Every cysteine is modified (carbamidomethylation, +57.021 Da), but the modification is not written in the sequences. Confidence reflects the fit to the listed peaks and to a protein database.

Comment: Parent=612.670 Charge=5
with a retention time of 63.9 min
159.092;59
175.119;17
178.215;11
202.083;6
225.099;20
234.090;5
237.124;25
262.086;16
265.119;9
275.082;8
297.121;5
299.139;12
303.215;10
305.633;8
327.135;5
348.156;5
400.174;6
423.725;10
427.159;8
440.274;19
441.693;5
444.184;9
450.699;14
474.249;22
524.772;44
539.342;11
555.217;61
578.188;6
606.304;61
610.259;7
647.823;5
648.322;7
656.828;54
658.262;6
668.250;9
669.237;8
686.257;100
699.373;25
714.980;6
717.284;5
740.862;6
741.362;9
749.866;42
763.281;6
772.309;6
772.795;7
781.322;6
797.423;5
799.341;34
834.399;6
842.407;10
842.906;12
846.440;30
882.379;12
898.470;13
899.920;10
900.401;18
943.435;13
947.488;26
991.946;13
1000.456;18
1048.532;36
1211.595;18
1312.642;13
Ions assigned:
175.119 → y1
303.215 → y2
440.274 → y3
539.342 → y4
699.373 → y5
846.440 → y6
423.725 → y6^2
947.488 → y7
474.249 → y7^2
1048.532 → y8
524.772 → y8^2
1211.595 → y9
606.304 → y9^2
1312.642 → y10
656.828 → y10^2
749.866 → y11^2
842.407 → y13^2
899.920 → y14^2
943.435 → y15^2
1000.456 → y16^2
225.099 → b2
427.159 → b4
555.217 → b5
686.257 → b6
799.341 → b7
400.174 → b7^2
450.699 → b8^2
647.823 → y10-H2O^2
740.862 → y11-H2O^2
741.362 → y11-NH3^2
991.946 → y16-NH3^2
668.250 → b6-H2O
669.237 → b6-NH3
882.379 → b8-H2O
441.693 → b8-H2O^2
772.795 → b14-NH3^2
658.262 → a6
202.083 → internal NS
234.090 → internal TC-CO
237.124 → internal TY-CO
262.086 → internal TC
265.119 → internal TY
275.082 → internal CN
159.092 → immonium W
648.322 → y10-H2O^2 13C
842.906 → y13^2 13C
Assignment: SHSDQMLTCNSDGQWTYTTFCVHKR (prob. 99%)
Modifications: only the fixed ones
Formula: C128H191N39O43S3
Intensity explained: 87%
Bond coverage: 21 of 24
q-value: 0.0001
Observed mass: 3058.314 Da
Residues the ladder does not order: S1-H2, S3-D4, G13-Q14

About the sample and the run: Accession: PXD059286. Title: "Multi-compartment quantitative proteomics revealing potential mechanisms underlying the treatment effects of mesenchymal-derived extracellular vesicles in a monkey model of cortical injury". The sample was taken from Macaca mulatta. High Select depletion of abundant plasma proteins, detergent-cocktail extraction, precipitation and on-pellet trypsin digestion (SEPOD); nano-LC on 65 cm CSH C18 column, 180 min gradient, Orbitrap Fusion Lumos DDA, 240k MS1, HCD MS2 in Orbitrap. For digestion, trypsin was used. Instrument: Orbitrap Fusion Lumos (fragmentation by HCD).